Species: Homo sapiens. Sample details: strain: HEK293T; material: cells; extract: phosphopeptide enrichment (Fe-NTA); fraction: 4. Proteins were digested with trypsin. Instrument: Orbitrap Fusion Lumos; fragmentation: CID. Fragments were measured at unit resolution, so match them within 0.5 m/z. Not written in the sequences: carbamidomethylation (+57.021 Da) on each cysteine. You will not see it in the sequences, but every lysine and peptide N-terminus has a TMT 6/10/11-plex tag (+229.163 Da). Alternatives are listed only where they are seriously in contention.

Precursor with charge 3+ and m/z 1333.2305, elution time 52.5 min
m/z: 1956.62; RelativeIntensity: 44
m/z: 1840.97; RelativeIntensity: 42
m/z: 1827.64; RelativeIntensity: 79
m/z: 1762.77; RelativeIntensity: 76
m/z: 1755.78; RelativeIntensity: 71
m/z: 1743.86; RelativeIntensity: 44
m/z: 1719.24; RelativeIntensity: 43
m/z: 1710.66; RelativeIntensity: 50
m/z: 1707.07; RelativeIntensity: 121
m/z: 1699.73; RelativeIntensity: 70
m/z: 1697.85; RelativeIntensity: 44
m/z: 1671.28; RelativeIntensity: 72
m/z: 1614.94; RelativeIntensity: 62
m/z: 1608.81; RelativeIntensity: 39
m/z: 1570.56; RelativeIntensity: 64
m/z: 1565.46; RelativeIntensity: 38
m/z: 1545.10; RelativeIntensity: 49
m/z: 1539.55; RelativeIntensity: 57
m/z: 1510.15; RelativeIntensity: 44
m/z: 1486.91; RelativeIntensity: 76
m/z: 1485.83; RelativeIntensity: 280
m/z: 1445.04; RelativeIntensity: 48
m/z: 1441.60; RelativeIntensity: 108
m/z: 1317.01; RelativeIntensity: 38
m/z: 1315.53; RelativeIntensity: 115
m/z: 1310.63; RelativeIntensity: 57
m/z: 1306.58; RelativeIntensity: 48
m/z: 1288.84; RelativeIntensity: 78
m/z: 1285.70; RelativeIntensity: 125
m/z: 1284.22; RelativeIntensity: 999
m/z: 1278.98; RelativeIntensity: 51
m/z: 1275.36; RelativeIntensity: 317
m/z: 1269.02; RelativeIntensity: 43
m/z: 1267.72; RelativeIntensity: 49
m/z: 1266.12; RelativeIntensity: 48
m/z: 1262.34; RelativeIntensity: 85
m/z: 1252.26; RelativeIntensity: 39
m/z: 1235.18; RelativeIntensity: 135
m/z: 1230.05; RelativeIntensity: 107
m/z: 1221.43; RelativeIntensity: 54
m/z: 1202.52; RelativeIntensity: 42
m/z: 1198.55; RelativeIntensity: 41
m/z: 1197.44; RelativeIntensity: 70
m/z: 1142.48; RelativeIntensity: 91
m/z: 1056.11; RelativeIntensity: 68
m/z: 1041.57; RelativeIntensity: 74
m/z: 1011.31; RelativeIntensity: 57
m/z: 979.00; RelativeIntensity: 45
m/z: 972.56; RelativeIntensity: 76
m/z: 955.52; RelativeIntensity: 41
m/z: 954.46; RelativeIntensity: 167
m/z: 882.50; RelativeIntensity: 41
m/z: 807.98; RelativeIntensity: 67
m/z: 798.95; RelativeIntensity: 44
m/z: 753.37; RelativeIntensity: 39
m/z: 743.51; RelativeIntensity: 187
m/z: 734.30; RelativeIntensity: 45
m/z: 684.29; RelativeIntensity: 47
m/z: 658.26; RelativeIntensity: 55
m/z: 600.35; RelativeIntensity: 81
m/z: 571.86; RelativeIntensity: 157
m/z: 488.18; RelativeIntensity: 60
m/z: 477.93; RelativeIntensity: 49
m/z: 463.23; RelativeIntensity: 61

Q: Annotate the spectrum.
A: 1485.83 = y12; 743.51 = y12++; 954.46 = y7; 571.86 = y9++; 1707.07 = y28++ or y29-H3PO4++; 1441.60 = b11-H3PO4; 1230.05 = y20++; 1142.48 = y9; 600.35 = y3; 1827.64 = b14-H3PO4; 1762.77 = b30-H3PO4++; 1486.91 = y12 isotope; 972.56 = y16++; 1041.57 = y8; 1755.78 = y29++; 1197.44 = b9-H3PO4; 807.98 = y13++; 1570.56 = b12-H3PO4; 463.23 = y2; 488.18 = b2; 1539.55 = b11; 477.93 = y7++; 1445.04 = y24++; 684.29 = b4; 979.00 = b15-H3PO4++; 1743.86 = y14; 1719.24 = b29-H3PO4++; 1198.55 = b9-H3PO4 isotope; 882.50 = b6-H3PO4; 955.52 = y7 isotope; 1608.81 = y27-H3PO4++

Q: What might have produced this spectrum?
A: EEPVS[+79.9663]EEGEEDEEQEAEEEPMDTSPSGLHSK
Conf.: 99%

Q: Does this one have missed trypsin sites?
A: Missed sites: 0.